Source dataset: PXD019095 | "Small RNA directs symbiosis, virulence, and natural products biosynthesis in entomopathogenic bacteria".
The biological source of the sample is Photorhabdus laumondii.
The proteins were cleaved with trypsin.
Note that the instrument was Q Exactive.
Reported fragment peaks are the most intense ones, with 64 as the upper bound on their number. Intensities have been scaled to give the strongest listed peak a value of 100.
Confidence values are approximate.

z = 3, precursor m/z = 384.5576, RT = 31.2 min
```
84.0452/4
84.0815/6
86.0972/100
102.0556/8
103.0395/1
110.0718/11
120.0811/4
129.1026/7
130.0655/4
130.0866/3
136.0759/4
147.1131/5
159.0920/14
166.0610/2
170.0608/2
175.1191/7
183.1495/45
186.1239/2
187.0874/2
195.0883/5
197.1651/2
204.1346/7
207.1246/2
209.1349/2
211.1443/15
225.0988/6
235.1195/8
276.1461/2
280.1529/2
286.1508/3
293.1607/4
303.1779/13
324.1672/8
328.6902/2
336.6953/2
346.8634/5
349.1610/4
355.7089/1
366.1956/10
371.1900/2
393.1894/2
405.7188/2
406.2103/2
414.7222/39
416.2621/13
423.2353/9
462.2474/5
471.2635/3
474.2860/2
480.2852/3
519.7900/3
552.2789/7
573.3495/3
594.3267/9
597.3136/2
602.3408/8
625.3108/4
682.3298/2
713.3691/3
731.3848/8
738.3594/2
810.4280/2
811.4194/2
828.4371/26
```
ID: IPLPHNLYGK 99%
Mass error: +0.9 ppm; Bonds covered: 8 of 9; Taxon: Photorhabdus laumondii
Matched peaks:
mz,ion
86.0972,imm(L/I)
183.1495,a2
414.7222,y7++
828.4371,y7
211.1443,b2
110.0718,imm(H)
366.1956,y6++
594.3267,y5
731.3848,y6
235.1195,internal-PH
204.1346,y2
129.1026,y1-H2O
84.0815,imm(K-NH3)
346.8634,y9+++
147.1131,y1
462.2474,internal-LPHN
136.0759,imm(Y)
625.3108,internal-PHNLY
349.1610,internal-PHN
471.2635,y8++
519.7900,y9++
130.0866,y1-NH3
480.2852,y4
207.1246,internal-PH-CO
682.3298,internal-PHNLYG
336.6953,b6++
406.2103,y7-NH3++
186.1239,y2-H2O
Probable second peptide in the scan: HSVVEWIQR, 3+, precursor 385.21. Ions: y1 175.1191, b2 225.0988, y2 303.1779, b3 324.1672, y3 416.2621, b4 423.2353, b5 552.2789, y4 602.3408, b6 738.3594